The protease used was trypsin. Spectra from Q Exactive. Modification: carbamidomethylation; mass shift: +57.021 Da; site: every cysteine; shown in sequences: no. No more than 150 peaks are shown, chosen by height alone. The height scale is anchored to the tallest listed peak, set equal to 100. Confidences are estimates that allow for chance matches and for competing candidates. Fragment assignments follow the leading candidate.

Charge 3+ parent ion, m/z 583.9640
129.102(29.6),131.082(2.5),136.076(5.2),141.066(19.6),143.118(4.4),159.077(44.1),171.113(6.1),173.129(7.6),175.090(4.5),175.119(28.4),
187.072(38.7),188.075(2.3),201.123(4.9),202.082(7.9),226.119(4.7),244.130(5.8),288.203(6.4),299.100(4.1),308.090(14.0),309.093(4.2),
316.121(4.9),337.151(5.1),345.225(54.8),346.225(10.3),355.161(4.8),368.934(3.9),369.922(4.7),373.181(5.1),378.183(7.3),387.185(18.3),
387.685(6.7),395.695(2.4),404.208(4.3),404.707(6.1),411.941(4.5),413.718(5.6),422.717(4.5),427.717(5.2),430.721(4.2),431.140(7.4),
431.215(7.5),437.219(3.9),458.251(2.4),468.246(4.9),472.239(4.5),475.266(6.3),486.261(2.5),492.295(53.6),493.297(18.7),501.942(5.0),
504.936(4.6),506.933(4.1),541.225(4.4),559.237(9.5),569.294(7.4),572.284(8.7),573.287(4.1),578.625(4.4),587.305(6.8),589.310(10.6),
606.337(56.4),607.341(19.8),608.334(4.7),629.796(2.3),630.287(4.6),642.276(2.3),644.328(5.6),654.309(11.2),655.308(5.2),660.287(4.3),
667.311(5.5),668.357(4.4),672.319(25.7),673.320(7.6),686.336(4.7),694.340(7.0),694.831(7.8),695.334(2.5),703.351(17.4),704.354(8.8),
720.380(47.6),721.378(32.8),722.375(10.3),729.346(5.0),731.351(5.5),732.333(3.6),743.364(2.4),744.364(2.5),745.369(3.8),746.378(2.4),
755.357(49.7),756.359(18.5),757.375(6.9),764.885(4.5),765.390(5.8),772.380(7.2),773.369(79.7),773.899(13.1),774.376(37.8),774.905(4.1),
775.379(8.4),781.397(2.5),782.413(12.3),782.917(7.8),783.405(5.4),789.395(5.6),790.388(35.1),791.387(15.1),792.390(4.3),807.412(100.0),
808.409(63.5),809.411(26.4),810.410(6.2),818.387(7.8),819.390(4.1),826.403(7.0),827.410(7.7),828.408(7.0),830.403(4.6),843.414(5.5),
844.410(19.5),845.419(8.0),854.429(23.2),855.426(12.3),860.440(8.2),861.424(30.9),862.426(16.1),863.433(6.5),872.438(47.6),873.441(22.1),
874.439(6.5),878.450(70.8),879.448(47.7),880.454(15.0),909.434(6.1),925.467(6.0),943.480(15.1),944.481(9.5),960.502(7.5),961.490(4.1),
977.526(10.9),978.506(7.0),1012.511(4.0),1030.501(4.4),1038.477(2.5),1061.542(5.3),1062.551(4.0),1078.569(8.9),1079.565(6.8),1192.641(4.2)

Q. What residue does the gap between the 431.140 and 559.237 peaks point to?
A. Subtraction gives 128.097, which matches the residue mass of lysine (K) (128.095).

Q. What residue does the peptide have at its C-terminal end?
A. It is arginine (R).

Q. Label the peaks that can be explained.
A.
175.119	y1+ +R
288.203	y2+ +L
345.225	y3+ +G
492.295	y4+ +F
606.337	y5+ +N
720.380	y6+ +N
807.412	y7+ +S
404.208	y7++
878.450	y8+ +A
977.526	y9+ +V
1078.569	y10+ +T
782.413	y14++
187.072	b2+ +GE
431.140	b4+ +ED
559.237	b5+ +K
672.319	b6+ +L
773.369	b7+ +T
387.185	b7++
872.438	b8+ +V
943.480	b9+ +A
472.239	b9++
1030.501	b10+ +S
629.796	b12++ +NN
475.266	y4-NH3+
589.310	y5-NH3+
703.351	y6-NH3+
789.395	y7-H2O+
790.388	y7-NH3+
395.695	y7-NH3++
860.440	y8-H2O+
861.424	y8-NH3+
430.721	y8-H2O++
431.215	y8-NH3++
960.502	y9-NH3+
1061.542	y10-NH3+
773.899	y14-NH3++
541.225	b5-H2O+
654.309	b6-H2O+
755.357	b7-H2O+
378.183	b7-H2O++
854.429	b8-H2O+
427.717	b8-H2O++
925.467	b9-H2O+
159.077	a2+
644.328	a6+
745.369	a7+
143.118	int(VA-CO)
171.113	int(VA)
173.129	int(TV-CO)
201.123	int(TV)
202.082	int(SN)
244.130	int(DK)
188.075	b2+ isotope
346.225	y3+ isotope
387.685	b7++ isotope
493.297	y4+ isotope
607.341	y5+ isotope
655.308	b6-H2O+ isotope
673.320	b6+ isotope
704.354	y6-NH3+ isotope
721.378	y6+ isotope
722.375	y6+ 2nd isotope
746.378	a7+ isotope
756.359	b7-H2O+ isotope
774.376	b7+ isotope
775.379	b7+ 2nd isotope
782.917	y14++ isotope
791.387	y7-NH3+ isotope
792.390	y7-NH3+ 2nd isotope
808.409	y7+ isotope
809.411	y7+ 2nd isotope
810.410	y7+ 3rd isotope
855.426	b8-H2O+ isotope
862.426	y8-NH3+ isotope
863.433	y8-NH3+ 2nd isotope
873.441	b8+ isotope
874.439	b8+ 2nd isotope
879.448	y8+ isotope
880.454	y8+ 2nd isotope
944.481	b9+ isotope
1062.551	y10-NH3+ isotope
1079.565	y10+ isotope

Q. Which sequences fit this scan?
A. GEEDKLTVASNNFGLR, probability 0.99

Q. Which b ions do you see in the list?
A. b2, b4, b5, b6, b7, b8, b9, b10 and b12.

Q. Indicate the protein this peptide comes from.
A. Blood meal-induced serine protease inhibitor (A0A068EU07, Ixodes scapularis), residues 17 to 32; it is shared, with other genes numbering 1.

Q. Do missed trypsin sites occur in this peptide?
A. The sequence shows 1: after K5.